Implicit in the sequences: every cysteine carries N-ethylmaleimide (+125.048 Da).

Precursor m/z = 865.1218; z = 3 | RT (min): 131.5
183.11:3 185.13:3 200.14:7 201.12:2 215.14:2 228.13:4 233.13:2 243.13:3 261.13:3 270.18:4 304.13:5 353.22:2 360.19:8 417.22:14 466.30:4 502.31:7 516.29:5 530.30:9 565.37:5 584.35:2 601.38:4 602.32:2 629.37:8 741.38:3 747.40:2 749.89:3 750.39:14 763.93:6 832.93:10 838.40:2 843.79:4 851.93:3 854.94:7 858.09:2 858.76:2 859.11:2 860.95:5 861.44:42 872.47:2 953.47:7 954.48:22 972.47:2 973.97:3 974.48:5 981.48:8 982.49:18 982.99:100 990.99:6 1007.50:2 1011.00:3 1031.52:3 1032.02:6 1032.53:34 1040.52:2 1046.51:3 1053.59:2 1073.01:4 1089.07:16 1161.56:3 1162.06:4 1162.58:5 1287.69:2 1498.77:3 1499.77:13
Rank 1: LGVM(+15.99)LVGWGGNNGSTLTAALEANR(+10.01)R(+10.01)
Confidence in the match: probable, 90%
Alternative assignments: none in contention
PTMs: oxidation on M4, a heavy SILAC label on R24 and a heavy SILAC label on R25
Chemical formula: C97[13C]12H181N27[15N]8O35S
Precursor error: +3.5 ppm
Source protein: Inositol-3-phosphate synthase (Inos, O97477)
Protein positions: 62-86
Protein's organism: Drosophila melanogaster
Order not fixed by the main ion series: L1-V3, G10-N11, N12-R24
Fragment ions:
mz,ion
982.99,y19++
861.44,y17++
1032.53,y20++
954.48,y18++
1089.07,y21++
417.22,b4
832.93,y16++
530.30,b5
360.19,int. VM(+15.99)L
629.37,b6
502.31,a5
304.13,int. GVM(+15.99)
565.37,b6-CH4SO
1162.58,y22++
974.48,y19-NH3++
601.38,a6
270.18,b3
466.30,b5-CH4SO
843.79,parent-CH4SO+++
261.13,int. M(+15.99)L
185.13,y1
243.13,int. LE
215.14,int. TL
872.47,b8
233.13,int. M(+15.99)L-CO
747.40,y14++
353.22,b4-CH4SO
859.11,parent-H2O+++

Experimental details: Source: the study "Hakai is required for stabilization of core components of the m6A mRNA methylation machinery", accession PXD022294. This one is from Drosophila melanogaster. Conditions of this sample: strain: S2R+; material: cells; silac mix: Hakai knockdown (heavy) vs lacZ control knockdown (light), forward. Proteolytic enzyme: trypsin. Mass spectrometer: Q Exactive Plus. Fragmentation method: HCD.